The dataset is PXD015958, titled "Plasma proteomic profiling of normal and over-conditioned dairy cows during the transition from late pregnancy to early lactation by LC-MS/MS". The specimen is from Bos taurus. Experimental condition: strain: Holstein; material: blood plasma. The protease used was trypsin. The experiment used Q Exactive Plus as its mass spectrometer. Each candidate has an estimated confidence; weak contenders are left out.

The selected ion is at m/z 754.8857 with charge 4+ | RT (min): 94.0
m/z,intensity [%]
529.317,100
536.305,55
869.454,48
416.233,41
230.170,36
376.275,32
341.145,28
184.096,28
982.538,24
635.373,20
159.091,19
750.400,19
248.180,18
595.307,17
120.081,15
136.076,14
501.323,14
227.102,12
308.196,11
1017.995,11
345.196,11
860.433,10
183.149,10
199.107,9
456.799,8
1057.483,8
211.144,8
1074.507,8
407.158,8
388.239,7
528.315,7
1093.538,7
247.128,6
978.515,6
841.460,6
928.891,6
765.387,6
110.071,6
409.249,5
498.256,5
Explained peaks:
m/z 376.275: y1 +K[TMT6plex]
m/z 536.305: y2 +C[Carbamidomethyl]
m/z 635.373: y3 +V
m/z 750.400: y4 +D
m/z 978.515: y5 +K[Succinyl]
m/z 1093.538: y6 +D
m/z 1017.995: y15++
m/z 345.196: b1 +[TMT6plex]-D
m/z 416.233: b2 +A
m/z 529.317: b3 +I
m/z 869.454: b6 +PEN
m/z 982.538: b7 +L
m/z 388.239: a2
m/z 501.323: a3
m/z 841.460: a6
m/z 183.149: int IP-CO
m/z 199.107: int PE-CO
m/z 211.144: int IP
m/z 227.102: int PE
m/z 308.196: int LPP
m/z 341.145: int PEN
m/z 498.256: int PLTAD
m/z 595.307: int PPLTAD
m/z 120.081: immonium F
m/z 230.170: cleaved tag
Candidates, best first: {"[TMT6plex]-DAIPENLPPLTADFAEDK[Succinyl]DVC[Carbamidomethyl]K[TMT6plex]": "90%"}
Formula: C127[13C]8H212N28[15N]2O45S; Mass error: -0.5 ppm; Intensity explained: 78%; Protein match: Albumin (ALB, P02769); Order not fixed by the main ion series: P4-N6, P8-E16